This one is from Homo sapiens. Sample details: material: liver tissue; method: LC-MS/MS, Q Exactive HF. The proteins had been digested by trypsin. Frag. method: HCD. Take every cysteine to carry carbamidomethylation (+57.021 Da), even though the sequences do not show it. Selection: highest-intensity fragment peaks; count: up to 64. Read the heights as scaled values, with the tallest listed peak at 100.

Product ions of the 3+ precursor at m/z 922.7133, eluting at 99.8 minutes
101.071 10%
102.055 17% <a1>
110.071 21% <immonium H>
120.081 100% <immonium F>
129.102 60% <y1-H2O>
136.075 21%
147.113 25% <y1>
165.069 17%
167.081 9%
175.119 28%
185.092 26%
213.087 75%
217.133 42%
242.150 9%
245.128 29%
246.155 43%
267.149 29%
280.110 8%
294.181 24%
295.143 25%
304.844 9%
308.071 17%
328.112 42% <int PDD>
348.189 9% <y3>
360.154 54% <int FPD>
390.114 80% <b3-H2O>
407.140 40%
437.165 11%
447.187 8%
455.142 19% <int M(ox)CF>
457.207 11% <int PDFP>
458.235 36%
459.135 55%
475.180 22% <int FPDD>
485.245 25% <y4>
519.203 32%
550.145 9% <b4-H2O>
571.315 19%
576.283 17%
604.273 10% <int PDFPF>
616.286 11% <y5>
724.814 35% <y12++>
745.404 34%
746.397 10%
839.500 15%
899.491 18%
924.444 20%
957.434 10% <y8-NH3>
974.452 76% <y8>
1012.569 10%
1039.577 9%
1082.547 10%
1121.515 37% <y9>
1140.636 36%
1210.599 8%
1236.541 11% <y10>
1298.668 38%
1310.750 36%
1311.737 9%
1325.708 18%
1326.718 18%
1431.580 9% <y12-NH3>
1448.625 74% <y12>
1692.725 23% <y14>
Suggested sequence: EMM(ox)CFPDFPFPDDFPNFMHNSK (leaning); alternatively EM(ox)MCFPDFPFPDDFPNFMHNSK (doubtful)
Localization is not certain.
Source protein: Flavin-containing monooxygenase 3 (FMO3, P31513) | Protein's organism: Homo sapiens | Measured neutral mass: 2765.118 Da